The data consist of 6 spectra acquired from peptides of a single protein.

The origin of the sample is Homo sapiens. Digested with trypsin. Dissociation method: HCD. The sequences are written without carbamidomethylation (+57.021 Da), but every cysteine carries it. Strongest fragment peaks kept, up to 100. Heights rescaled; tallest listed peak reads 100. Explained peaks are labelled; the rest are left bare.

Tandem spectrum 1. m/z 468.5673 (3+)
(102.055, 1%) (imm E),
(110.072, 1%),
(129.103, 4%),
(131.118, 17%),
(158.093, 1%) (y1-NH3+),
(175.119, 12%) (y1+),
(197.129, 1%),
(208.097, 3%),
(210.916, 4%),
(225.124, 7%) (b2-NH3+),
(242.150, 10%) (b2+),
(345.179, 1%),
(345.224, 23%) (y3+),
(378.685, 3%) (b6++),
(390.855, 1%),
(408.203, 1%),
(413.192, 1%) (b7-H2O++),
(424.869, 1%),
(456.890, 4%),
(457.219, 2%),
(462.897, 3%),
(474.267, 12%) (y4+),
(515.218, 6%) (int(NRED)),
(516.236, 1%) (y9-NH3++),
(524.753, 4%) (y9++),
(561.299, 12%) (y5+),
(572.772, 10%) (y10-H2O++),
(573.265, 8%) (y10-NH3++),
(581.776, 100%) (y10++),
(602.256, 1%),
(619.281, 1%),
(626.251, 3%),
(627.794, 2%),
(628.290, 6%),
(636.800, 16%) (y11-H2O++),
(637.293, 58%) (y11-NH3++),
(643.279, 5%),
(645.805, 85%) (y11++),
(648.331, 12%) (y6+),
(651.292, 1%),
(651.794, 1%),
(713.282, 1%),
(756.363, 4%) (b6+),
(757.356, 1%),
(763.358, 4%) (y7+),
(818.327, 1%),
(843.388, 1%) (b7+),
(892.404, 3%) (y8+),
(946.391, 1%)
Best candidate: LQNREDSSEGIR
How sure: firm

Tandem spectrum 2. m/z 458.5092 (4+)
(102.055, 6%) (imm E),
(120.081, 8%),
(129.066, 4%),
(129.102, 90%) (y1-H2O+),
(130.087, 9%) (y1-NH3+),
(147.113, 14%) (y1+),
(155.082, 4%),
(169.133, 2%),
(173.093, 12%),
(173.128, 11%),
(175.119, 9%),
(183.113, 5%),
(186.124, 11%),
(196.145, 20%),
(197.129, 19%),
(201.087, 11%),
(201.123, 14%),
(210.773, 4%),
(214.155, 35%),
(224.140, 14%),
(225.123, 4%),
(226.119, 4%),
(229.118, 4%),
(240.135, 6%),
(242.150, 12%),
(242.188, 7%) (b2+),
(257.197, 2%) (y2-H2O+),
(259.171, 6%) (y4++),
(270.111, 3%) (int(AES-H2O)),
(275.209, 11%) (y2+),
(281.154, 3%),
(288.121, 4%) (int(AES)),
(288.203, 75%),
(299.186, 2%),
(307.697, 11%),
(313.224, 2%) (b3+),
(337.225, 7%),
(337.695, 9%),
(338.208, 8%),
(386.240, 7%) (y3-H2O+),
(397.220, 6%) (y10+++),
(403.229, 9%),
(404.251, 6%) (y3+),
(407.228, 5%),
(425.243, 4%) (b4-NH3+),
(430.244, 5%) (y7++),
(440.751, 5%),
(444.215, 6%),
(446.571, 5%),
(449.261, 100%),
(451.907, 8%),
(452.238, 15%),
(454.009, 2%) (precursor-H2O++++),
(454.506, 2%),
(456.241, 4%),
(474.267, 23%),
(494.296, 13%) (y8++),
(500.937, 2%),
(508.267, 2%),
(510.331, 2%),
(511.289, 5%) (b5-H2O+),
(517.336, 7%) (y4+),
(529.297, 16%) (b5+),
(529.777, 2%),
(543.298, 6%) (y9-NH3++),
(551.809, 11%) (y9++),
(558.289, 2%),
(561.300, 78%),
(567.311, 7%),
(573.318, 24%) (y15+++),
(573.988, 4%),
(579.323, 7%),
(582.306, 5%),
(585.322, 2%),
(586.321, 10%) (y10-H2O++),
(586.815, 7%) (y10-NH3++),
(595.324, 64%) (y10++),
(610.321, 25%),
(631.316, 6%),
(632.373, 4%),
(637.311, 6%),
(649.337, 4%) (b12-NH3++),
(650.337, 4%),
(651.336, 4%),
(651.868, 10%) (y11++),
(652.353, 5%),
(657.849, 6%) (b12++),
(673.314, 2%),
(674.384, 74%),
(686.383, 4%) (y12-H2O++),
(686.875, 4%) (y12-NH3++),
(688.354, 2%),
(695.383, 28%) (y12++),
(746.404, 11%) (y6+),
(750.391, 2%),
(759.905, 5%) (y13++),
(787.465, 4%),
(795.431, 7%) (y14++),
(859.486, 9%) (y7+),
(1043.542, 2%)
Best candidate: LKAESLSDKLNDLEKK
How sure: firm

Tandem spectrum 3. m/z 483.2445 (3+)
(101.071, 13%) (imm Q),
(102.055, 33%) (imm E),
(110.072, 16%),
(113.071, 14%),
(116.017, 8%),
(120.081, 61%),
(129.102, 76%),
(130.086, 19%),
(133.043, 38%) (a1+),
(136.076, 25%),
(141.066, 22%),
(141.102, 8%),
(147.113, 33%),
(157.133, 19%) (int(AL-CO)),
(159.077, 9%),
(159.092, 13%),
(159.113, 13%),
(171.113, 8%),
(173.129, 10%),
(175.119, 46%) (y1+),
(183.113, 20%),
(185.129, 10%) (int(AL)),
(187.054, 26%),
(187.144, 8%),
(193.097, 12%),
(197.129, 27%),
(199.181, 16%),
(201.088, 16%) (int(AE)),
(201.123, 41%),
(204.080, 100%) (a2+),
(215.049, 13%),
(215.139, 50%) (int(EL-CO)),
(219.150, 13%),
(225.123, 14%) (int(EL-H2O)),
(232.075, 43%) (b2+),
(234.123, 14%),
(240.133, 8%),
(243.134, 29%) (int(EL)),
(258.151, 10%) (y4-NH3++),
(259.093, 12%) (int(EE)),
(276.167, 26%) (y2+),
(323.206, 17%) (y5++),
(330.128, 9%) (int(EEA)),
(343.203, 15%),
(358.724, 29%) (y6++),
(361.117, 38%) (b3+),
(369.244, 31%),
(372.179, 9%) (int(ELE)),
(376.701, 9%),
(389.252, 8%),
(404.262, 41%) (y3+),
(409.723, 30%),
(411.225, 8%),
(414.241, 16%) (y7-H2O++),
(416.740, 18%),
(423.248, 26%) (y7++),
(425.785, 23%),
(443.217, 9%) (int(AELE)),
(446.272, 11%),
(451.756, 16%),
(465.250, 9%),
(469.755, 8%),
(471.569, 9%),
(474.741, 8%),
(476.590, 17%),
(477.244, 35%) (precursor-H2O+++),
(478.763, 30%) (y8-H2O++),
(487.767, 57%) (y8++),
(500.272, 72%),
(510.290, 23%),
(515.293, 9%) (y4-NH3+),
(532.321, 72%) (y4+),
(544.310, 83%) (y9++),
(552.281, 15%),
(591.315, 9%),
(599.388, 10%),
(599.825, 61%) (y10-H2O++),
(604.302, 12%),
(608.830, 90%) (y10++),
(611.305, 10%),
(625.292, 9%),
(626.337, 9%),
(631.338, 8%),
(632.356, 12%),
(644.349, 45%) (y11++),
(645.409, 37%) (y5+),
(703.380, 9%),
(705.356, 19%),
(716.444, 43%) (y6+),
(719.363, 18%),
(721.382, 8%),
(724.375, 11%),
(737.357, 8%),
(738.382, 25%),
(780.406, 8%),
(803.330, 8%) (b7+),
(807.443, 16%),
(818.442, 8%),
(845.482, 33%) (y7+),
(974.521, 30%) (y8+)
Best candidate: CAELEEALQKTR
How sure: firm

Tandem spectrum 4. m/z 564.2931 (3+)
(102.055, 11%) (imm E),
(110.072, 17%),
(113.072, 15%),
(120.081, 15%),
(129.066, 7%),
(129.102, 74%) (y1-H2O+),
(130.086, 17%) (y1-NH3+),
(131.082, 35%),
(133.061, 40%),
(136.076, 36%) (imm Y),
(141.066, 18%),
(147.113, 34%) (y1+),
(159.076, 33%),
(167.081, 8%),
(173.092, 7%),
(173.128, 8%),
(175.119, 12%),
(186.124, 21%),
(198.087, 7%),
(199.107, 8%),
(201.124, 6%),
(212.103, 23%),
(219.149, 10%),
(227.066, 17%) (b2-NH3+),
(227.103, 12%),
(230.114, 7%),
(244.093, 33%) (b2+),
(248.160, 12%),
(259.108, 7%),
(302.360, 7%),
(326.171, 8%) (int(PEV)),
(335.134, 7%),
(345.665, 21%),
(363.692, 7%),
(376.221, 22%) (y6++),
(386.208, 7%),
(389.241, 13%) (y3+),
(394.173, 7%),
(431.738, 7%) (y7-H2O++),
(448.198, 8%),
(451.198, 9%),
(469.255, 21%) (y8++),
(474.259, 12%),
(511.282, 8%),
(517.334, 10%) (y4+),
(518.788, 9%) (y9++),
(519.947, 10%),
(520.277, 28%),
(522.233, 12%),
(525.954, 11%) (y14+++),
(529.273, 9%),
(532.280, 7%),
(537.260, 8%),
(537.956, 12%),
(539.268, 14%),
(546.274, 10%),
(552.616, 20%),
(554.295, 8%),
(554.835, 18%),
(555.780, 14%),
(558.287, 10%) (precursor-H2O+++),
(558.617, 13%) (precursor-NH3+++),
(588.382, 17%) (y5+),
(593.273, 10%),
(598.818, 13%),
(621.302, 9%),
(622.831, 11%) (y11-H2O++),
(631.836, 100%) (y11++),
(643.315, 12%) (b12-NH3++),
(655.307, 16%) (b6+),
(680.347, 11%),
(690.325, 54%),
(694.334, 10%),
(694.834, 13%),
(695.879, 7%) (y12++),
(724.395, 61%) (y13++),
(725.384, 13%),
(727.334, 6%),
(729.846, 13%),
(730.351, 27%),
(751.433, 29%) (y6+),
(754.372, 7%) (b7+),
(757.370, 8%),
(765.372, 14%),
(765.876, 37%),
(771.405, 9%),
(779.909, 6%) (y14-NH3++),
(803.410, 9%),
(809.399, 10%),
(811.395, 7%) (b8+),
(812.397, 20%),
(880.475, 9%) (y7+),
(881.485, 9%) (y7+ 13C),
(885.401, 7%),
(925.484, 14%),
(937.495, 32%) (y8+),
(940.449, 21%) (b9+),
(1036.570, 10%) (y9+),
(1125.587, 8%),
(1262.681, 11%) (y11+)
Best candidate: DQGKPEVGEYAKLEK
How sure: firm

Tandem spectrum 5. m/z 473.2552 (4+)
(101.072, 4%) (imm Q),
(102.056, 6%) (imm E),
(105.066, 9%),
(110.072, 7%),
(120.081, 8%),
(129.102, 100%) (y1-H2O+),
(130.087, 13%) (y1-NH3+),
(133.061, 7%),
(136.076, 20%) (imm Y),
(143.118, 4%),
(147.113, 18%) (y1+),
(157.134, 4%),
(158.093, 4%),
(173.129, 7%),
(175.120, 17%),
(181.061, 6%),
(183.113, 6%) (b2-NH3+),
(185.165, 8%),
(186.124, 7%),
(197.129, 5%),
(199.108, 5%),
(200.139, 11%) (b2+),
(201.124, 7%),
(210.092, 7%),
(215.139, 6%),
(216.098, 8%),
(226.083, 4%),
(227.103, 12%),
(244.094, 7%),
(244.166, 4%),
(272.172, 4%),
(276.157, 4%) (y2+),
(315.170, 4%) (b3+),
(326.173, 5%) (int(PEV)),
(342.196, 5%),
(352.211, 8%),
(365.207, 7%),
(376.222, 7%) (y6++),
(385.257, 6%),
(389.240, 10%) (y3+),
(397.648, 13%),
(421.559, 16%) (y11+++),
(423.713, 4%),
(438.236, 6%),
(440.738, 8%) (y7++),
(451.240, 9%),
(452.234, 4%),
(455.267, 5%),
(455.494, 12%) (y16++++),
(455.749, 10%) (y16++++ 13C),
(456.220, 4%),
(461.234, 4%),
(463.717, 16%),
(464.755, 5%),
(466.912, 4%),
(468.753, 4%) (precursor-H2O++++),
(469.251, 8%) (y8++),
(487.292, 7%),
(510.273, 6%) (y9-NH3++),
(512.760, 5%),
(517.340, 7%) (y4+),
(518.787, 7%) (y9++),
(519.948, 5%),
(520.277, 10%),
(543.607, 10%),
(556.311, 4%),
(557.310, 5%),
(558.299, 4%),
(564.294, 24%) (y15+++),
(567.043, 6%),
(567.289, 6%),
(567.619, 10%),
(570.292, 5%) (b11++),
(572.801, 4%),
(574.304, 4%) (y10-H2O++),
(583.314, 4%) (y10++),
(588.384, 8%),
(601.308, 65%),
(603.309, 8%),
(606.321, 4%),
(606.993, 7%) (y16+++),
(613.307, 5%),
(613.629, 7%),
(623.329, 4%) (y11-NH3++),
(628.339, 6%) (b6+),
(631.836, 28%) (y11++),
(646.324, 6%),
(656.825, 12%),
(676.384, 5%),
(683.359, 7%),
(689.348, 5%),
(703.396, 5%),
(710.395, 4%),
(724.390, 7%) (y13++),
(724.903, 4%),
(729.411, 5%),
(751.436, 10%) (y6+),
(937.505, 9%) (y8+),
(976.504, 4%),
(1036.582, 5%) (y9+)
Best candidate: AKDQGKPEVGEYAKLEK
How sure: firm

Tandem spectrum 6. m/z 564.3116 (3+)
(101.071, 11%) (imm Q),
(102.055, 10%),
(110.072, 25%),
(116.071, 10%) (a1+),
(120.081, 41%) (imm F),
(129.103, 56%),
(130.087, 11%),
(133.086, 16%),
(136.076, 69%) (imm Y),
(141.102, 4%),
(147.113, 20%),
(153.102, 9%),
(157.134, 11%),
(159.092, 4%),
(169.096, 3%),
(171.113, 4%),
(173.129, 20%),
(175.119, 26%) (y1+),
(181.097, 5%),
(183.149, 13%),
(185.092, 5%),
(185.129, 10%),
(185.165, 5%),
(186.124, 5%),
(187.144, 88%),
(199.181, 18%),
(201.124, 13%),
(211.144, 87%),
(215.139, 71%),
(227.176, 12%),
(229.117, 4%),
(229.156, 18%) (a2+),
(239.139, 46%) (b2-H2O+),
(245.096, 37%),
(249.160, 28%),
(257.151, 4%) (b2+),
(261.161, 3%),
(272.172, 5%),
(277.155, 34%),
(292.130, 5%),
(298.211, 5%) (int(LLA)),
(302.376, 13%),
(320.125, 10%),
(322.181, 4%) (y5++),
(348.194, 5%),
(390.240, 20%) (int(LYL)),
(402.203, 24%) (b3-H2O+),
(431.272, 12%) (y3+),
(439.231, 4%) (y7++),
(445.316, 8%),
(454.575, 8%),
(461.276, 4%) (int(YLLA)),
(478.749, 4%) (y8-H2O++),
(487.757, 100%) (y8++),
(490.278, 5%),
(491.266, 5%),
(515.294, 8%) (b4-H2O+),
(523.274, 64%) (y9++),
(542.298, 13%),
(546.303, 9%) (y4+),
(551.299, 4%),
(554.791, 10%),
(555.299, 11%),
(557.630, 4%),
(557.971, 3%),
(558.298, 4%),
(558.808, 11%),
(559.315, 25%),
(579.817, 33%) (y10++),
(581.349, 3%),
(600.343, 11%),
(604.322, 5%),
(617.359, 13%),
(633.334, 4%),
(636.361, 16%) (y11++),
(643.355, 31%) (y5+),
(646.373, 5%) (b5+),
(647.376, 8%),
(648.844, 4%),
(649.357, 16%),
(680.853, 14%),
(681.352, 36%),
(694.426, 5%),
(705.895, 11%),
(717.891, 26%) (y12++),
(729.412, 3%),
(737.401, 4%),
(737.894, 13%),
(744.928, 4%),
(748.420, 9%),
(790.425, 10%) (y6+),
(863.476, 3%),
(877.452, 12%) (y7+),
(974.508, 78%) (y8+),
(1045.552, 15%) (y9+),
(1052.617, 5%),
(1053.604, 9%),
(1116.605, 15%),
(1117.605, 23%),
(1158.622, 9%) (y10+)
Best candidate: (ac)-TLYLLAPSFPDKQR
How sure: firm

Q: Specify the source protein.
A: Citron Rho-interacting kinase (CIT, O14578).